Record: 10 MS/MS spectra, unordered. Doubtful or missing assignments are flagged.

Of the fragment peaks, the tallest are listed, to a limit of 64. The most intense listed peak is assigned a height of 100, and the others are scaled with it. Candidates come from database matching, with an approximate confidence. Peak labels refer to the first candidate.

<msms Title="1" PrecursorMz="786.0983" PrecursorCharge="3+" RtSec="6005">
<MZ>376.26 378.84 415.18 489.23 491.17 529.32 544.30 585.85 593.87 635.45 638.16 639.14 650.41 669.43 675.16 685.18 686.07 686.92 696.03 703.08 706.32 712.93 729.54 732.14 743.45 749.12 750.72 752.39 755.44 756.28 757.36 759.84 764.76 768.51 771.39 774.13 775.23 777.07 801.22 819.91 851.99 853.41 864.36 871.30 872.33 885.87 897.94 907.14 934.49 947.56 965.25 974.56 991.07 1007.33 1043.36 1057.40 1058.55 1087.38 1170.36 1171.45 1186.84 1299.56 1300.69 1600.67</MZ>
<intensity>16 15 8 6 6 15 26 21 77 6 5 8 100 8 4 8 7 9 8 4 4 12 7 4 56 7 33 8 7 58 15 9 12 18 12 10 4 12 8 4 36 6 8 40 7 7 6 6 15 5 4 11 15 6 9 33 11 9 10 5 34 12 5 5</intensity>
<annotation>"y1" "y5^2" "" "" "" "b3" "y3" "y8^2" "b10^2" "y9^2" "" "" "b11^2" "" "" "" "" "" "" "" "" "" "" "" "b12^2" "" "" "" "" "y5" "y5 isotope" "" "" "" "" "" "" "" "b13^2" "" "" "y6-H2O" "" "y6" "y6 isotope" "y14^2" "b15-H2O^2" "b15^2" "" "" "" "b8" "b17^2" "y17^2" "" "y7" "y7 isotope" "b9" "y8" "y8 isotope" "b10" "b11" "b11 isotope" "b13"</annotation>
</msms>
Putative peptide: [+229.1629]-ISVGSDADLVIWDPDS[-18.0106]VK[+229.1629] (weak); [+229.1629]-ISVGSDADLVIWDPD[-18.0106]SVK[+229.1629] (weak)
Organism: Mus musculus | Measured neutral mass: 2355.273 Da

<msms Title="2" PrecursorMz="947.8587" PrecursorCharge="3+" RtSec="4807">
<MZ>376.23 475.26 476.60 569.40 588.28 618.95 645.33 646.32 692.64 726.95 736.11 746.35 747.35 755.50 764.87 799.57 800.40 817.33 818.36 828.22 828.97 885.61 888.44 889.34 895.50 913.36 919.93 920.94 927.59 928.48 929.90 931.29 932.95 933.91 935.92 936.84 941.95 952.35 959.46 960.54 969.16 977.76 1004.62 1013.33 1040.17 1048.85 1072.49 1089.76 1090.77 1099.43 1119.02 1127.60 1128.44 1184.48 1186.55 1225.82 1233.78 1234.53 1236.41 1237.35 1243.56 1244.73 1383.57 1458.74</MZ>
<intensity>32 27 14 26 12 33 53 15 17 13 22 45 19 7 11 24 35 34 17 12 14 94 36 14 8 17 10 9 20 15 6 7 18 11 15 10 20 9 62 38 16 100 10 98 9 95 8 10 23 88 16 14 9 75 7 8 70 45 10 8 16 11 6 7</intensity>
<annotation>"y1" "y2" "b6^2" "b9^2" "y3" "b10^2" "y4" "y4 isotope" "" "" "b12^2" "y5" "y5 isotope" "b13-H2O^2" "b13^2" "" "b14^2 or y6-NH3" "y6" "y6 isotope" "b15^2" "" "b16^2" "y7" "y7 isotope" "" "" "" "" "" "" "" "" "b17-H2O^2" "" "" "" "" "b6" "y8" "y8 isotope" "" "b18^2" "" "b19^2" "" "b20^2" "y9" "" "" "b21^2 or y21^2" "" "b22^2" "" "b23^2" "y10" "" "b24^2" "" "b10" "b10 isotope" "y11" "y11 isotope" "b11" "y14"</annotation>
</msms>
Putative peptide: [+229.1629]-EQASH[+57.0215]LGGAVFSGAGNIAAATGLVK[+229.1629] (weak); [+229.1629]-E[+57.0215]QASHLGGAVFSGAGNIAAATGLVK[+229.1629] (very weak)
Measured neutral mass: 2840.554 Da

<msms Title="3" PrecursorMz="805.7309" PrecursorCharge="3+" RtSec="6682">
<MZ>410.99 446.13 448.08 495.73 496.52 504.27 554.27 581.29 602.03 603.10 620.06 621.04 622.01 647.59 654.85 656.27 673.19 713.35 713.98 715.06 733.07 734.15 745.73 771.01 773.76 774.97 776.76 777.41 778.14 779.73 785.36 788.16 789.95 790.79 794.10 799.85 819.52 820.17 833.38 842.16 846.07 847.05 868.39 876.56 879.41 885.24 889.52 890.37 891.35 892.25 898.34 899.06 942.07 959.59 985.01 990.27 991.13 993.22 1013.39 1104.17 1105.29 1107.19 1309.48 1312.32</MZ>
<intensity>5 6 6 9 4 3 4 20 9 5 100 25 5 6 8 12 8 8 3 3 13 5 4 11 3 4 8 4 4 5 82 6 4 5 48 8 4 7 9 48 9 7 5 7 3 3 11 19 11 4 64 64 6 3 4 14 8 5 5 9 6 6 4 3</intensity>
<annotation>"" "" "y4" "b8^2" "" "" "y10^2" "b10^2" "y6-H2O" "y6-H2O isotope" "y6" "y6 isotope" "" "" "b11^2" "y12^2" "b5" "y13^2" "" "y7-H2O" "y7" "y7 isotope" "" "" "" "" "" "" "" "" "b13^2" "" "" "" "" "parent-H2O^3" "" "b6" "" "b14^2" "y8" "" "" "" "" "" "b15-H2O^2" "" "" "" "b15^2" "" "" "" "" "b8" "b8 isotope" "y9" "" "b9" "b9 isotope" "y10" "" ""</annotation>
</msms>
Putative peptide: [+229.1629]-GDSALFAVNGFNM[+15.9949]LIN[+0.9840]GGSER (strong)
Calculated monoisotopic mass: 2414.1739 Da | Explained intensity: 63% | Organism: Mus musculus | Measured neutral mass: 2414.171 Da

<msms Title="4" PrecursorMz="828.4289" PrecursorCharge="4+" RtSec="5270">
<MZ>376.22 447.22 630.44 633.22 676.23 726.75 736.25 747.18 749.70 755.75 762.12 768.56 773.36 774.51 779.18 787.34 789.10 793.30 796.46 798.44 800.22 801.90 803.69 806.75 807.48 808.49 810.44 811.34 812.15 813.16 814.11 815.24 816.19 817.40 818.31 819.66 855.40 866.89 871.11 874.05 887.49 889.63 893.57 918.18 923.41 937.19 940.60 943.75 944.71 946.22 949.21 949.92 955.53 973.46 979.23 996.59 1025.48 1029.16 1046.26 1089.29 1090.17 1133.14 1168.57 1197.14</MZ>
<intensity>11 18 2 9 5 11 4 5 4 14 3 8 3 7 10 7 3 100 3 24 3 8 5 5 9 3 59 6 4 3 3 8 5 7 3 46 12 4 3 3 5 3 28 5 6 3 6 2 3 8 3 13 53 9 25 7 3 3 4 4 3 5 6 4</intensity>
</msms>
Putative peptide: no confident match
Measured neutral mass: 3309.686 Da

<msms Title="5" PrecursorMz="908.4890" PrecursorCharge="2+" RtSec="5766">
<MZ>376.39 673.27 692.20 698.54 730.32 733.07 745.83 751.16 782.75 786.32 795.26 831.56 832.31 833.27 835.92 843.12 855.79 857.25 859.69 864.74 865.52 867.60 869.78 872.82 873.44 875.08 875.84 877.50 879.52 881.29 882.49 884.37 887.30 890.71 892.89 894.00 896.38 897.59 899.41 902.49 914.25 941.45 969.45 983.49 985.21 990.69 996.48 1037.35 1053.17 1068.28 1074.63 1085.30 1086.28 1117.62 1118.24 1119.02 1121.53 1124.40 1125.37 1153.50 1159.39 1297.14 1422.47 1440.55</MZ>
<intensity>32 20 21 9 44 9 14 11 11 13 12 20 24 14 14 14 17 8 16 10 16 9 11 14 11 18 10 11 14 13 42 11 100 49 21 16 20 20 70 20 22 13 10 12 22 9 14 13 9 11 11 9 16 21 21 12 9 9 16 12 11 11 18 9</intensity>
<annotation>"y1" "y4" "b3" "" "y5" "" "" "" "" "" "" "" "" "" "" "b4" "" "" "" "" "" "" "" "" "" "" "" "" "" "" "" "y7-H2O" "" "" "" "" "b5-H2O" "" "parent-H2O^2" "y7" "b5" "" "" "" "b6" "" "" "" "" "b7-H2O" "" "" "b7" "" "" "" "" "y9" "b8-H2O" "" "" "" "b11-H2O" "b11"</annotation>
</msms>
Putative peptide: [+229.1629]-YWLC[+47.9847]AATGPSIK[+229.1629] (strong)
Calculated monoisotopic mass: 1814.9643 Da | Explained intensity: 33% | Organism: Mus musculus | Measured neutral mass: 1814.963 Da

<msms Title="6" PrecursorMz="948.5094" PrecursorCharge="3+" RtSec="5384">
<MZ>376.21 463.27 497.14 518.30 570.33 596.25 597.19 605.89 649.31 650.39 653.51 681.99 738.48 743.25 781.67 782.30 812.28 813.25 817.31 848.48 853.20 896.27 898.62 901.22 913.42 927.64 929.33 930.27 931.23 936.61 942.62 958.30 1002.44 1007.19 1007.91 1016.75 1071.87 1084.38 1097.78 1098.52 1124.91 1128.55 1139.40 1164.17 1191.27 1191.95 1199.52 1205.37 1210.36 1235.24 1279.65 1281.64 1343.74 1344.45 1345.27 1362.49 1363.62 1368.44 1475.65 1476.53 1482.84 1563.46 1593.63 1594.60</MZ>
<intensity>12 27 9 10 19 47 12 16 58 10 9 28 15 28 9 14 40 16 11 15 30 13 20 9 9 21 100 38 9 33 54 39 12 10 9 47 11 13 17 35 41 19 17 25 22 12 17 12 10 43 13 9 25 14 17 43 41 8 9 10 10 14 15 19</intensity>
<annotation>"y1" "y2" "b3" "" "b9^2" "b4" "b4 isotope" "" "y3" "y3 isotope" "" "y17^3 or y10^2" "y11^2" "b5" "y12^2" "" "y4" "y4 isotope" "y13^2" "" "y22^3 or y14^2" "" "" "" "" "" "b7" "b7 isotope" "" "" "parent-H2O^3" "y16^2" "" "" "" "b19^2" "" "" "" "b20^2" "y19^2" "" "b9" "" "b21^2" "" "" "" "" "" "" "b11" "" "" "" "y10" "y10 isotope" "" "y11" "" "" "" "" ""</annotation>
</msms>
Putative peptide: [+229.1629]-GPLVFGEPIAASLGT[-18.0106]DGTHYWSK[+229.1629] (very weak); [+229.1629]-GPLVFGEPIAASLGTDGT[-18.0106]HYWSK[+229.1629] (very weak); [+229.1629]-GPLVFGEPIAASLGTD[-18.0106]GTHYWSK[+229.1629] (very weak)
Organism: Mus musculus | Measured neutral mass: 2842.506 Da

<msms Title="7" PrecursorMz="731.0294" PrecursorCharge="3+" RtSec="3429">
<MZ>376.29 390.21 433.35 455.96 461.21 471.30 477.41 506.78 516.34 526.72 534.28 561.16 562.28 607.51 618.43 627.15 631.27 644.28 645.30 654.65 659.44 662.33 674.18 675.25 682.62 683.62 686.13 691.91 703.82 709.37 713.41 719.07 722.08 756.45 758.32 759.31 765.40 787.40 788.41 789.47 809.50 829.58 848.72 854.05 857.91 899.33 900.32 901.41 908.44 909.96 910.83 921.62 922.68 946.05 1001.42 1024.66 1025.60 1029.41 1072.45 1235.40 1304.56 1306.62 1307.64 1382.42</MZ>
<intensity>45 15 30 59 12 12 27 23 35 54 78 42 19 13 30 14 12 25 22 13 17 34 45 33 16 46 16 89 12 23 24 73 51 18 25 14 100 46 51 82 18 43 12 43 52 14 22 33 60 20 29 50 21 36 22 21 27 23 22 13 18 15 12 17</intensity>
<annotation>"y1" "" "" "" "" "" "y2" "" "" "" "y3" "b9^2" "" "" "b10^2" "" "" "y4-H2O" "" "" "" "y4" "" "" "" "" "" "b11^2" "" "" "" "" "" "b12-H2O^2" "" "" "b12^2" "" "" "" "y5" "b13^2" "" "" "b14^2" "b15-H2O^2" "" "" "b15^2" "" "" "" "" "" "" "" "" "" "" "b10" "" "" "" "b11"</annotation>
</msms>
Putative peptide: [+229.1629]-PSQGM[+15.9949]TSADDFFQGTK[+229.1629] (strong)
Calculated monoisotopic mass: 2190.0669 Da | Explained intensity: 35% | Organism: Mus musculus | Measured neutral mass: 2190.066 Da

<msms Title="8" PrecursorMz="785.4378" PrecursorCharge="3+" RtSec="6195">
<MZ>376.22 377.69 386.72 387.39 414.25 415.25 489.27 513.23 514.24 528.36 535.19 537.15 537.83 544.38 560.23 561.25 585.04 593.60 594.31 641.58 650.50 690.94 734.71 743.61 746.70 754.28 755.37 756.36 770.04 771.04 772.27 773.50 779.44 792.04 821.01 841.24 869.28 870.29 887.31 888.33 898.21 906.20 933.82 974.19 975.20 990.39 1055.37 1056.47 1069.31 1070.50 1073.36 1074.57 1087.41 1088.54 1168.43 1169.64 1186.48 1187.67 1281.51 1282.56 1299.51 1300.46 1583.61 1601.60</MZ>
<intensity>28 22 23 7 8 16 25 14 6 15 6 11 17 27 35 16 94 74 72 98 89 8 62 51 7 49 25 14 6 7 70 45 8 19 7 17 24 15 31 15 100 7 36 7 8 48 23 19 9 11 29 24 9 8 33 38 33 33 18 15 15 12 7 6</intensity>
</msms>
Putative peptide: not identified
Measured neutral mass: 2353.292 Da

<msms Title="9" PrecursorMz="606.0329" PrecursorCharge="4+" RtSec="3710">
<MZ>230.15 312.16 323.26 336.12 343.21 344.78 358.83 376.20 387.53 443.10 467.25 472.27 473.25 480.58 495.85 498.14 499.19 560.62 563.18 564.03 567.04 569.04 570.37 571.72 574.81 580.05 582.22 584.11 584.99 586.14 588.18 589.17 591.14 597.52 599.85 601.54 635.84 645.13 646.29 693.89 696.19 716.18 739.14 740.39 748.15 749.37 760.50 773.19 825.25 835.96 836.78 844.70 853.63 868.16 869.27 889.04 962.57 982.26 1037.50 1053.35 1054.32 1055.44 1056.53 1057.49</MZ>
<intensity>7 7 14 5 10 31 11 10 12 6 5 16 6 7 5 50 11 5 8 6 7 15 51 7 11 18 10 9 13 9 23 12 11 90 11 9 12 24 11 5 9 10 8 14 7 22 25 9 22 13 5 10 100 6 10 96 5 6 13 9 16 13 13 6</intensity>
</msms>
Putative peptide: unassigned
Measured neutral mass: 2420.102 Da

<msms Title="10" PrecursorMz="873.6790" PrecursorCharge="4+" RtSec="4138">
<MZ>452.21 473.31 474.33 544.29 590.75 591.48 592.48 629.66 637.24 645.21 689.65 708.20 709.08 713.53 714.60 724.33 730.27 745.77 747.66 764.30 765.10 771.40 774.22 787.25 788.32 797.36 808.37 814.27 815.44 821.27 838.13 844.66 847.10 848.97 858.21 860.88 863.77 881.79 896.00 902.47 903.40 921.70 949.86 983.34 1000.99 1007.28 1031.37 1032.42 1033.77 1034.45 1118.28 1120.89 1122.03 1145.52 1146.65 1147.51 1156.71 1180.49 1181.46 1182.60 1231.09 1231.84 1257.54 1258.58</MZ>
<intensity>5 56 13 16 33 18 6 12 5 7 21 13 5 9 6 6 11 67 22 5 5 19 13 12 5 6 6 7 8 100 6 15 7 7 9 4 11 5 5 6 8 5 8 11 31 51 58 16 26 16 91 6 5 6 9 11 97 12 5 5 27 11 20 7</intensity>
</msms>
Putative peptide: unidentified
Measured neutral mass: 3490.687 Da

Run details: Species: Mus musculus. Peptides were generated by digestion with trypsin. MS/MS fragmentation: CID. Fragment tolerance: 0.5 m/z.